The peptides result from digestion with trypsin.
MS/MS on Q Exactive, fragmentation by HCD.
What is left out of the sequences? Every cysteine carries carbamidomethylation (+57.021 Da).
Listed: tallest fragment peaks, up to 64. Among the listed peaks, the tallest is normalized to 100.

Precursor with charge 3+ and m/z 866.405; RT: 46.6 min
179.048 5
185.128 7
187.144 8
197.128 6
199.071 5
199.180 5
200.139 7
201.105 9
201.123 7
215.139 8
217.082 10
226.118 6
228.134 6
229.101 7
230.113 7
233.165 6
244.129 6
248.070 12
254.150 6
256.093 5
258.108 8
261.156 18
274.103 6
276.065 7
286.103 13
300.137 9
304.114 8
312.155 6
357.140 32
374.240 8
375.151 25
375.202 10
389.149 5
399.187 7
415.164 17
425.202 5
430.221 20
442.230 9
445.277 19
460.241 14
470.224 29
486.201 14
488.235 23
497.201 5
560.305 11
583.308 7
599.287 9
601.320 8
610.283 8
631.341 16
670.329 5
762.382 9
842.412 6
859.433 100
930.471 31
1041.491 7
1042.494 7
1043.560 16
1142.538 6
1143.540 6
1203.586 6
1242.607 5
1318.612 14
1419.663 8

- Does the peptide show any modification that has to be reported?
  Yes. Reportable: deamidation on N14.

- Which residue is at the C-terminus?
  It is lysine (K).

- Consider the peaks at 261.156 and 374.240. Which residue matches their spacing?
  A difference of 113.084 is observed; it matches leucine or isoleucine (L/I), residue mass 113.084.

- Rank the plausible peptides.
  1. ASDTIISAASCTTN[Deamidated]CLAPMADALNK | near certain

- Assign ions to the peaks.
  {"int LA": 185.128, "int TI-28": 187.144, "int TI-18": 197.128, "int DT-18": 199.071, "int LN-28": 200.139, "int PM-28": 201.105, "int IS": 201.123, "int TI": 215.139, "int DT": 217.082, "int LN": 228.134, "int PM": 229.101, "int SAA": 230.113, "y2-17": 244.129, "int SC": 248.070, "b3-18": 256.093, "int ADA": 258.108, "y2": 261.156, "b3": 274.103, "int N[Deamidated]C": 276.065, "int SDT-18": 286.103, "int APM": 300.137, "int SDT": 304.114, "b4-18": 357.140, "y3": 374.240, "b4": 375.151, "int N[Deamidated]CL": 389.149, "int PMAD": 415.164, "y8^2+": 430.221, "y4": 445.277, "a5": 460.241, "b5-18": 470.224, "int PMADA": 486.201, "b5": 488.235, "y5": 560.305, "b6-18": 583.308, "int PMADAL": 599.287, "b6": 601.320, "y6": 631.341, "y7": 762.382, "y8-17": 842.412, "y8": 859.433, "y9": 930.471, "y10": 1043.560, "y11": 1203.586, "y12": 1318.612, "y13": 1419.663}

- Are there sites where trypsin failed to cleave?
  No site was missed.

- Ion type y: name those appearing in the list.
  y2, y3, y4, y5, y6, y7, y8, y9, y10, y11, y12 and y13.

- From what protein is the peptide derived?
  Glyceraldehyde-3-phosphate dehydrogenase (gap, C7GDN3), residues 143 to 167.

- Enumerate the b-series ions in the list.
  b3, b4, b5 and b6.